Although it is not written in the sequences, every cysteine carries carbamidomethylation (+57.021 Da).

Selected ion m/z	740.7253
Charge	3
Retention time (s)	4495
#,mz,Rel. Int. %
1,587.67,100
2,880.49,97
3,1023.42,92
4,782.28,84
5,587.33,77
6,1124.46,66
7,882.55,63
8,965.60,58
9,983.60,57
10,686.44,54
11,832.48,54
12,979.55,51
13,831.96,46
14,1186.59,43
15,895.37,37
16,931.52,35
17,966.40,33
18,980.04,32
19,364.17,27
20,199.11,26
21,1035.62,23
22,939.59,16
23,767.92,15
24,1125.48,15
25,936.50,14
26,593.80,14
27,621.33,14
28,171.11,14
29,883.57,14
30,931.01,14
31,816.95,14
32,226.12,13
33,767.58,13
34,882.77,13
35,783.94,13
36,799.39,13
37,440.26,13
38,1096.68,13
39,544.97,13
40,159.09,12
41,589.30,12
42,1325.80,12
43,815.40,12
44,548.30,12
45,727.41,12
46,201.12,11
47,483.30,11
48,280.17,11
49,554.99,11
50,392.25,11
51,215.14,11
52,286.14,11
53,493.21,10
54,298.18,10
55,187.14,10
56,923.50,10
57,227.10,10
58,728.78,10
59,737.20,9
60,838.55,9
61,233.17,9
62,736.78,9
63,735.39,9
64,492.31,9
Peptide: GIVRIFPVTITGAICEECGK (confident)
PTMs: only the fixed ones; Formula: C97H162N26O29S2; Calculated monoisotopic mass: 2219.1442 Da; Error: +4.4 ppm; Intensity explained: 40%; Backbone bonds with an ion: 12 of 19; From protein: Prickle planar cell polarity protein 3 (PRICKLE3, O43900); Species: Homo sapiens; Measured neutral mass: 2219.154 Da
What each peak is: 1023.42 (y9); 782.28 (y6); 1124.46 (y10); 882.55 (b8); 965.60 (b9-H2O); 983.60 (b9); 686.44 (b6); 895.37 (y7); 966.40 (y8); 364.17 (y3); 171.11 (b2); 1096.68 (b10); 1325.80 (b13); 483.30 (b9-H2O++); 280.17 (internal PVT-H2O); 392.25 (b7++); 493.21 (y4); 298.18 (internal PVT); 492.31 (b9++)

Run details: The material is from Homo sapiens. Experimental condition: strain: U2OS; treatment: untreated; time: 0 h; extract: His10-SUMO-2 conjugate purification (denaturing). Protease for the digest: trypsin. Fragmentation was done with HCD.